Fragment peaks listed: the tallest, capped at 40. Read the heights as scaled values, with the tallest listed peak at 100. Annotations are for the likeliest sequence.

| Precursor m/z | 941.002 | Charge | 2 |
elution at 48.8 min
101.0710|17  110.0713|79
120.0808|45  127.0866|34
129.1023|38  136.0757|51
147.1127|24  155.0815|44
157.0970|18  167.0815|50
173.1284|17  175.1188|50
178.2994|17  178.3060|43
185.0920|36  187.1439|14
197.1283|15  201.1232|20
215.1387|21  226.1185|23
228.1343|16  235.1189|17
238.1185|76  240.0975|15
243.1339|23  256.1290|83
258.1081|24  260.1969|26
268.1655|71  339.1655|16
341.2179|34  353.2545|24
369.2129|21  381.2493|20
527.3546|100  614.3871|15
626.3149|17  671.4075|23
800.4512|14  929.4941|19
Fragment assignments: 101.0710 -> a(2), 129.1023 -> y(1)-H2O, 147.1127 -> y(1), 228.1343 -> b(3), 260.1969 -> y(2), 527.3546 -> y(5), 614.3871 -> y(6), 671.4075 -> y(7), 800.4512 -> y(8), 929.4941 -> y(9)
Interpretation: GAVPSAIEQVEEGSPGLLK (90%)
Monoisotopic mass: 1879.9891 Da; Share of listed intensity explained: 22%; Backbone bonds with an ion: 8 of 18; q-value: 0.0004; Source protein: Glutaredoxin-2, mitochondrial (O3P69_019429, A0AAW0SX22); Location: 351-369; Organism: Scylla paramamosain; Measured neutral mass: 1879.989 Da; Order not fixed by the main ion series: G1-V3, P4-V10, P15-L17

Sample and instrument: Source species: Scylla paramamosain. Label-free proteomics of mud crab gills to study responses to low (5 ppt) and high (33 ppt) salinity compared with 25 ppt control, after 6 hours and 10 days of exposure. Three individuals per group were sampled. Proteolytic enzyme: trypsin. The instrument in this experiment was Orbitrap Fusion Lumos; ions were fragmented by HCD.